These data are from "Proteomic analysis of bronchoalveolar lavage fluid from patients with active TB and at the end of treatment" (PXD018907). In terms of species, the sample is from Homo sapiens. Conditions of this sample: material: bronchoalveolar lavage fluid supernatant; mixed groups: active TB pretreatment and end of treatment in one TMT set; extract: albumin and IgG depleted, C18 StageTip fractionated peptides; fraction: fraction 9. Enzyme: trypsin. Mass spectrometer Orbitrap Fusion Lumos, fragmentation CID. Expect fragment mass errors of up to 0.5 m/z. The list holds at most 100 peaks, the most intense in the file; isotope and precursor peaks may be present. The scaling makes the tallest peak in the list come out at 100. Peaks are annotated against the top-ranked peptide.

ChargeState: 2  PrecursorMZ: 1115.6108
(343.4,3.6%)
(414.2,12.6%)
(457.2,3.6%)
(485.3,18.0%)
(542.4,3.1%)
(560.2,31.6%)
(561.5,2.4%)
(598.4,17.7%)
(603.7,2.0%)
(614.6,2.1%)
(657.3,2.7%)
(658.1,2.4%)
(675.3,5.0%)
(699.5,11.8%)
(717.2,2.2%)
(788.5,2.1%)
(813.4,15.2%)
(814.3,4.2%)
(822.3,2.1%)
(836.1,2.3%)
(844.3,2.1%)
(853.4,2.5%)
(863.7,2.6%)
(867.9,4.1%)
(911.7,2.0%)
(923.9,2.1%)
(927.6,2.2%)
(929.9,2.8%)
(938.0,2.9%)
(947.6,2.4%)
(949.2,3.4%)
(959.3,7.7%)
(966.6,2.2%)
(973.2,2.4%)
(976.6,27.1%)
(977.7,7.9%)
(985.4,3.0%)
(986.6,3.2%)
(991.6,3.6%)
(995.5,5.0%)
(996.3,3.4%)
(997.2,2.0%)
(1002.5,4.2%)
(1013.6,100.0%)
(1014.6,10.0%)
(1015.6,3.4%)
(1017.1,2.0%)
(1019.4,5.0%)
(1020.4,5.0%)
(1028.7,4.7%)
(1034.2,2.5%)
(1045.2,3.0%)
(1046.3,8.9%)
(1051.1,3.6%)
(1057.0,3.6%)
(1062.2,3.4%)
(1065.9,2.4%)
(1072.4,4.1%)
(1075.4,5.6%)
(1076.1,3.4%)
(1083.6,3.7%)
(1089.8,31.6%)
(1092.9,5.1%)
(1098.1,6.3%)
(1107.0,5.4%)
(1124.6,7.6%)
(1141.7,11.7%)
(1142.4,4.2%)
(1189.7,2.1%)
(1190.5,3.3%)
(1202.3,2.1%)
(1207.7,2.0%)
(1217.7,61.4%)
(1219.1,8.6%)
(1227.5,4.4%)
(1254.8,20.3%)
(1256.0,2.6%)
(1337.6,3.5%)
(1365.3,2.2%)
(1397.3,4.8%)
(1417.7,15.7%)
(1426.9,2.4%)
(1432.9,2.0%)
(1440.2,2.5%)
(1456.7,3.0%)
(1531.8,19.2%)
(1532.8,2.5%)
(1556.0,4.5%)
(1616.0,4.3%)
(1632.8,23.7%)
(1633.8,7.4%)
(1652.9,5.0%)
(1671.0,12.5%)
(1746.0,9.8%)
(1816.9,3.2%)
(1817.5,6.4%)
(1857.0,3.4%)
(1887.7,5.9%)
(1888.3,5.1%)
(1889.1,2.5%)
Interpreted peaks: y4+ 560.2; y5+ +D 675.3; y6+ +L 788.5; y8+ +PQ 1013.6; y9+ +Q 1141.7; y10+ +L 1254.8; y11+ +Y 1417.7; y12+ +N 1531.8; y13+ +T 1632.8; y14+ +L 1746.0; y15+ +A 1816.9; b1+ +(tmt)-L 343.4; b2+ +A 414.2; b3+ +A 485.3; b4+ +L 598.4; b5+ +T 699.5; b6+ +N 813.4; b7+ +Y 976.6; b8+ +L 1089.8; b9+ +Q 1217.7; b12+ +PQL 1556.0; b13+ +D 1671.0; b14+ +W 1857.0; y4-H2O+ 542.4; y5-H2O+ 657.3; y8-H2O+ 995.5; y9-NH3+ 1124.6; b13-H2O+ 1652.9; a3+ 457.2; a9+ 1189.7; b6+ isotope 814.3; b7+ isotope 977.7; y8-H2O+ isotope 996.3; y8+ isotope 1014.6; y12+ isotope 1532.8; y13+ isotope 1633.8
Peptide call: (tmt)-LAALTNYLQPQLDWQAR 99%
Elemental formula: C99[13C]4H161N26[15N]O28 | Calculated monoisotopic mass: 2229.2109 Da | Precursor error: -1.7 ppm | Bonds covered: 13 of 16 | Source protein: Transport and Golgi organization protein 2 homolog (TANGO2, Q6ICL3) | Position in protein: 70-86 | Precursor neutral mass: 2229.207 Da